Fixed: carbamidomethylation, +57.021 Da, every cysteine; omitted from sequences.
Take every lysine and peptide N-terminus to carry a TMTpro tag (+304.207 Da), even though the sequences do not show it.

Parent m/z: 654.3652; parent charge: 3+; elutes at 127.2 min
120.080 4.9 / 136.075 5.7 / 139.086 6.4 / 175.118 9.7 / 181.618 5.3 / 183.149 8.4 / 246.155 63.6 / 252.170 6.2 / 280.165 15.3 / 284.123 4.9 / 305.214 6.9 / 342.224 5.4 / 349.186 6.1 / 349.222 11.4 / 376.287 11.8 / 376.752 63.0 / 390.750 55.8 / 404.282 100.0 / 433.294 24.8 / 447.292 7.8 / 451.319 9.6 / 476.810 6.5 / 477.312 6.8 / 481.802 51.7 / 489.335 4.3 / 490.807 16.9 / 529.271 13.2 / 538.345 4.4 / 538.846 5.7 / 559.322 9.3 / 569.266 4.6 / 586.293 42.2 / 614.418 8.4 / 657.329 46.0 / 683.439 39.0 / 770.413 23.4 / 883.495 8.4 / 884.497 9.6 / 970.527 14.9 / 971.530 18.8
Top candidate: VPLS(ph)PLSLLAGPADAR
ID confidence: near certain, 99%
Could also be: none found
PTMs: phosphorylation on S4
Elemental formula: C79[13C]7H147N20[15N]2O27P
Precursor error: +0.9 ppm
Explained intensity: 52%
Bonds covered: 10 of 15
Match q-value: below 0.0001
Source protein: CREB-regulated transcription coactivator 2 (CRTC2, Q53ET0)
Location: 430-445
Taxon: Homo sapiens
Order not shown by the fragments: P2-L3, S4-L6, P12-D14
Peak assignments: 175.118 [y(1)+]; 246.155 [y(2)+]; 284.123 [internal PAD]; 305.214 [tag ion]; 376.287 [a(1)+]; 404.282 [b(1)+]; 529.271 [y(5)+]; 569.266 [y(6)-NH3+]; 586.293 [y(6)+]; 614.418 [b(3)+]; 657.329 [y(7)+]; 683.439 [b(4)-H3PO4+]; 770.413 [y(8)+]; 883.495 [y(9)+]; 970.527 [y(10)+]

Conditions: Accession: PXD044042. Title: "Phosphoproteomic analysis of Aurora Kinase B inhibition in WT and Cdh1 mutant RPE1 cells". The sample analysed here came from Homo sapiens. Experimental condition: strain: RPE1; material: cells; tmt mix: wild type and Cdh1 mutant, barasertib and untreated. The proteins underwent trypsin digestion. The peptide ions were fragmented by HCD; the mass spectrometer was Orbitrap Eclipse.